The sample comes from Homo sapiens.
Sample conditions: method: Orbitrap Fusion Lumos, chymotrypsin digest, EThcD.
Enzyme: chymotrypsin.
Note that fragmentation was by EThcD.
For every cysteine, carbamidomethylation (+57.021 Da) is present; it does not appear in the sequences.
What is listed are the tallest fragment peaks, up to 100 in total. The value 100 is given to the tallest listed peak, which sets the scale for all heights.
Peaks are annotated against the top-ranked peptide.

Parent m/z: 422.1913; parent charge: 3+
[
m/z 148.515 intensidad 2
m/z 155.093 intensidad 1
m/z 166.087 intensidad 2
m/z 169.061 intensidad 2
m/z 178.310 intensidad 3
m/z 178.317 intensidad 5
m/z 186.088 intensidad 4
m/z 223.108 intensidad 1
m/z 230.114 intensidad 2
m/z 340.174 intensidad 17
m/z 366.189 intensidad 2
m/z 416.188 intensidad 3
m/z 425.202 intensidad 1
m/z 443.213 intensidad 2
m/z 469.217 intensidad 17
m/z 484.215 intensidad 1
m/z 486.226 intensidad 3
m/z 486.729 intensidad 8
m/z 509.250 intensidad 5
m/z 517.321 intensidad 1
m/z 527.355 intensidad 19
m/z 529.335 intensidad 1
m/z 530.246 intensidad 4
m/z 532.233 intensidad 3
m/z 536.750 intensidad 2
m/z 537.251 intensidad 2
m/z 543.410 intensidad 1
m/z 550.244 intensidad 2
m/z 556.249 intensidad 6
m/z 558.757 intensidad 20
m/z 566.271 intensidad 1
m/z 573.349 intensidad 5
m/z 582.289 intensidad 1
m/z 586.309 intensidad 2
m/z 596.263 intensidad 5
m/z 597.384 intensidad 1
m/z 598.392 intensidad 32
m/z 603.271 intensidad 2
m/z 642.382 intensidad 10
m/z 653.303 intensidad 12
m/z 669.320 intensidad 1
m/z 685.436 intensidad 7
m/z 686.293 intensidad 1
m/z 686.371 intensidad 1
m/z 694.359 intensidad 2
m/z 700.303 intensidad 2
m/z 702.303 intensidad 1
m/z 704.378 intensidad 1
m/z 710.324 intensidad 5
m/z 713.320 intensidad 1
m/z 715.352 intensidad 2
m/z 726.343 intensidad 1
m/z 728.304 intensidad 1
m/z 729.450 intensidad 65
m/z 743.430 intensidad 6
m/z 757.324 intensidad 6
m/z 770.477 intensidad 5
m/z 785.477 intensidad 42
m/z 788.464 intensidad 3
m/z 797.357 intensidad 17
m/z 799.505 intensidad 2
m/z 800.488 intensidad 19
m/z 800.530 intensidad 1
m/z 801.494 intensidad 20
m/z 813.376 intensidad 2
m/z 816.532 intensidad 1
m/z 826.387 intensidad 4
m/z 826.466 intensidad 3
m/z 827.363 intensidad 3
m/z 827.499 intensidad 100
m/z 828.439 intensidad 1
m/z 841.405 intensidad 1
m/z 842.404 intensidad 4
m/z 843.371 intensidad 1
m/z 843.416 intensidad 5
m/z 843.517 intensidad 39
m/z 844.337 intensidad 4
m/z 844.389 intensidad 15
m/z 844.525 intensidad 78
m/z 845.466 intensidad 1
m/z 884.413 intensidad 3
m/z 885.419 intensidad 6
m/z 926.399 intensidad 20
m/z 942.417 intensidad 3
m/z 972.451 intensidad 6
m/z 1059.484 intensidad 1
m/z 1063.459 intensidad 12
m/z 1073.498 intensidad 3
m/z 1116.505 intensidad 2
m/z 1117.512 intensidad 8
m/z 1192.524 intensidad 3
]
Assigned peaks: {"y1 +F": 166.09, "y2 +G": 223.11, "y6": 582.29, "y7 +S": 669.32, "y8 +G": 726.34, "y9 +S": 813.38, "y10 +E": 942.42, "z5": 509.25, "z6 +G": 566.27, "z7 +S": 653.30, "z8 +G": 710.32, "z9 +S": 797.36, "z10 +E": 926.40, "z11 +H": 1063.46, "z11²⁺": 532.23, "z12²⁺ +Q": 596.26, "b2 +GQ": 186.09, "b12²⁺": 550.24, "c3 +GQH": 340.17, "c4 +E": 469.22, "c5 +S": 556.25, "c7 +GS": 700.30, "c8 +G": 757.32, "c9 +K": 885.42, "c9²⁺": 443.21, "c10 +S": 972.45, "c10²⁺": 486.73, "c11 +S": 1059.48, "c11²⁺": 530.25, "c12 +G": 1116.51, "c12²⁺": 558.76, "z12+H": 1192.52, "b2-NH3": 169.06, "c9-H": 884.41, "precursor-H2O³⁺": 416.19}
What it could be:
1. GQHESGSGKSSGF: near certain, 99%
Modified residues: none; Elemental formula: C51H77N17O21; Calculated monoisotopic mass: 1263.5480 Da; Bond coverage: 12 of 12; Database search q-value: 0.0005; Organism: Homo sapiens; Order not fixed by the main ion series: none